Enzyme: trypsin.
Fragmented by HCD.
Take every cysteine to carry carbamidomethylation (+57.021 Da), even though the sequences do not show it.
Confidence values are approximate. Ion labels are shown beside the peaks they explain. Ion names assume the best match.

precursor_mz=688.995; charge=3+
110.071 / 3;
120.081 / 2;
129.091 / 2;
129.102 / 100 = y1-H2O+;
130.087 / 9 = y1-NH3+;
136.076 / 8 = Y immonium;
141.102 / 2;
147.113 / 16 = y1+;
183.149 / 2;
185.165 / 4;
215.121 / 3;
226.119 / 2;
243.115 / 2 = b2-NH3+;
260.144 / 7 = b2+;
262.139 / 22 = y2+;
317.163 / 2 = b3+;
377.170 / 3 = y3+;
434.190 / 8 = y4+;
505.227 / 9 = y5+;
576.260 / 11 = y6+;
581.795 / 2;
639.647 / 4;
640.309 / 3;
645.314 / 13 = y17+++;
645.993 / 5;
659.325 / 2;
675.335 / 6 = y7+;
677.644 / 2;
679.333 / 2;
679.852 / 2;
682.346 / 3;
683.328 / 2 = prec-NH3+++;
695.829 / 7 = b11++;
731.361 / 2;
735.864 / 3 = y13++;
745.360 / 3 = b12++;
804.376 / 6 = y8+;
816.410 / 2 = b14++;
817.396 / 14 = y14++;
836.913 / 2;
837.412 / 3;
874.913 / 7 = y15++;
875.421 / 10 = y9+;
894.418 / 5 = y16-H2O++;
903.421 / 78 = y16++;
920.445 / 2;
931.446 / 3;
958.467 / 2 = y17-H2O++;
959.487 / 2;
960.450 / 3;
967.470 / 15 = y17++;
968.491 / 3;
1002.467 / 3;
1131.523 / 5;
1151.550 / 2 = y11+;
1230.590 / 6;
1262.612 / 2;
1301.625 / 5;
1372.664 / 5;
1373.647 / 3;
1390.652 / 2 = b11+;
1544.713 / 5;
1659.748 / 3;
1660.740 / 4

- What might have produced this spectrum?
  MKGDYYRYLAEVAAGDDK (0.99)